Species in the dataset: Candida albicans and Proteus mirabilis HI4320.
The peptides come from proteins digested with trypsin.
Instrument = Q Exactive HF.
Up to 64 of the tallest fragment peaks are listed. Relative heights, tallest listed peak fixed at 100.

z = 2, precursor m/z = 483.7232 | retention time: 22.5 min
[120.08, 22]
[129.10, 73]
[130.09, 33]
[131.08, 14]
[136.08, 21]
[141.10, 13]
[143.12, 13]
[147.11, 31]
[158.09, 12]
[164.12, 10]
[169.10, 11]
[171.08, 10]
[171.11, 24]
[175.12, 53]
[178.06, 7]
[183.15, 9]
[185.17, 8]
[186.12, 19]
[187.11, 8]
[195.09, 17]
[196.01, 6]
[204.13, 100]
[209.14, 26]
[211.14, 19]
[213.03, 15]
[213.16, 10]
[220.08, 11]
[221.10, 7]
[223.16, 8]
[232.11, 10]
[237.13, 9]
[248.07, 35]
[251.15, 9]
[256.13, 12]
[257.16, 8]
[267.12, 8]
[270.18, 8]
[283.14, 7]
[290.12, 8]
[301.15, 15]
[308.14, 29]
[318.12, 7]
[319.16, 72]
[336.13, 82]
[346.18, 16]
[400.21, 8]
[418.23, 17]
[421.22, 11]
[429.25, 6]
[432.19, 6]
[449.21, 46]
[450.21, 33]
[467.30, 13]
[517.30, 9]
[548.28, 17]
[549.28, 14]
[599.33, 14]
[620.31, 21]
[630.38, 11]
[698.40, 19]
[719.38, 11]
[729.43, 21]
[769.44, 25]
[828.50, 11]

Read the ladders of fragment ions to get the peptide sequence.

A neutral mass of 965.432 Da follows from the precursor at m/z 483.7232 with charge 2+.

y ladder as read from the C-terminus, with water plus a proton (19.018) as the base:
y1 147.11: +128.09 = K
y2 204.13: +57.02 = G
y3 319.16: +115.03 = D
y4 450.21: +131.05 = M
y5 549.28: +99.07 = V
y6 620.31: +71.03 = A
y7 719.38: +99.07 = V
MH+ - last y ion: 247.06 = perhaps C(+57.02) + S (order unknown)

Partial sequence: [gap 247.06]VAVMDGK.

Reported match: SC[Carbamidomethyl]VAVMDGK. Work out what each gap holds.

Gap 247.06 -> SC[Carbamidomethyl] (247.063)
Whole peptide: calculated 965.431 Da, measured 965.432.

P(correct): 99%
Peak annotations:
- y1+, 147.11
- y2+, 204.13
- y3+, 319.16
- y4+, 450.21
- y5+, 549.28
- y6+, 620.31
- y7+, 719.38
- b2+, 248.07
- y1-H2O+, 129.10
- y1-NH3+, 130.09
- y2-H2O+, 186.12
- y2-NH3+, 187.11
- y3-H2O+, 301.15
- y4-H2O+, 432.19
- a2+, 220.08
- int(VAV), 270.18